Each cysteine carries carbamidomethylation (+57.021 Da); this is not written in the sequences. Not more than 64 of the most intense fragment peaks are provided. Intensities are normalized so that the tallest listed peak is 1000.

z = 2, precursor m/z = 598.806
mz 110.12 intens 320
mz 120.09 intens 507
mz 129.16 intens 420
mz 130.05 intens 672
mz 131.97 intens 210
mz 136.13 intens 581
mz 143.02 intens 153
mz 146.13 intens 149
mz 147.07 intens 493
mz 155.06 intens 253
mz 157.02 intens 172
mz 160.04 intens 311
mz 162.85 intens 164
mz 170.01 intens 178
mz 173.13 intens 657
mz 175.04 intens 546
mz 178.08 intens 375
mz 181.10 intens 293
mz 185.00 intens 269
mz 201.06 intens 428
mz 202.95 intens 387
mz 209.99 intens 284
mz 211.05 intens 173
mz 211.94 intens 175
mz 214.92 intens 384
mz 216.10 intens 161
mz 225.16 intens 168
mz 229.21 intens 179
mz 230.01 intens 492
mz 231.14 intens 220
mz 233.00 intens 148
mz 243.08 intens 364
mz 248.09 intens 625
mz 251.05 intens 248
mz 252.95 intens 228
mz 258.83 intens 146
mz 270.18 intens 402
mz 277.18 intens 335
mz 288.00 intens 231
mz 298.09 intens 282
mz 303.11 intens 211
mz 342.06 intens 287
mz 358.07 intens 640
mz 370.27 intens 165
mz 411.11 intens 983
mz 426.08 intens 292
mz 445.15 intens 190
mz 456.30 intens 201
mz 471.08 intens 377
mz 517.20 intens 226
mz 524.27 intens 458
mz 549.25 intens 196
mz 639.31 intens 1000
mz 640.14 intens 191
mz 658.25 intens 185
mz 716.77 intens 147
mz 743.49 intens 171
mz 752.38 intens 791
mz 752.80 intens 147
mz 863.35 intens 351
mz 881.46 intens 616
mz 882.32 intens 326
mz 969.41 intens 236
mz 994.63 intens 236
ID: DSLEIDIYTK
Conf.: 99%
Could also be: none in contention
Elemental formula: C53H85N11O20; Share of listed intensity explained: 39%; Stretches of unproven order: D1-S2
Peak labels:
mz 110.12 intens 320 <?>
mz 120.09 intens 507 <?>
mz 129.16 intens 420 <y1-H2O>
mz 130.05 intens 672 <?>
mz 131.97 intens 210 <?>
mz 136.13 intens 581 <immonium Y>
mz 143.02 intens 153 <?>
mz 146.13 intens 149 <?>
mz 147.07 intens 493 <y1>
mz 155.06 intens 253 <?>
mz 157.02 intens 172 <?>
mz 160.04 intens 311 <?>
mz 162.85 intens 164 <?>
mz 170.01 intens 178 <?>
mz 173.13 intens 657 <?>
mz 175.04 intens 546 <a2>
mz 178.08 intens 375 <?>
mz 181.10 intens 293 <?>
mz 185.00 intens 269 <b2-H2O>
mz 201.06 intens 428 <?>
mz 202.95 intens 387 <b2>
mz 209.99 intens 284 <?>
mz 211.05 intens 173 <?>
mz 211.94 intens 175 <?>
mz 214.92 intens 384 <?>
mz 216.10 intens 161 <?>
mz 225.16 intens 168 <?>
mz 229.21 intens 179 <?>
mz 230.01 intens 492 <?>
mz 231.14 intens 220 <?>
mz 233.00 intens 148 <?>
mz 243.08 intens 364 <?>
mz 248.09 intens 625 <y2>
mz 251.05 intens 248 <?>
mz 252.95 intens 228 <?>
mz 258.83 intens 146 <?>
mz 270.18 intens 402 <?>
mz 277.18 intens 335 <?>
mz 288.00 intens 231 <?>
mz 298.09 intens 282 <b3-H2O>
mz 303.11 intens 211 <?>
mz 342.06 intens 287 <?>
mz 358.07 intens 640 <?>
mz 370.27 intens 165 <?>
mz 411.11 intens 983 <y3>
mz 426.08 intens 292 <?>
mz 445.15 intens 190 <b4>
mz 456.30 intens 201 <?>
mz 471.08 intens 377 <?>
mz 517.20 intens 226 <?>
mz 524.27 intens 458 <y4>
mz 549.25 intens 196 <?>
mz 639.31 intens 1000 <y5>
mz 640.14 intens 191 <y5 M+1>
mz 658.25 intens 185 <?>
mz 716.77 intens 147 <?>
mz 743.49 intens 171 <?>
mz 752.38 intens 791 <y6>
mz 752.80 intens 147 <?>
mz 863.35 intens 351 <?>
mz 881.46 intens 616 <y7>
mz 882.32 intens 326 <y7 M+1>
mz 969.41 intens 236 <?>
mz 994.63 intens 236 <y8>

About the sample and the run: Protease for the digest: trypsin. Peptides were fragmented with HCD. Expect fragment mass errors of up to 0.5 m/z.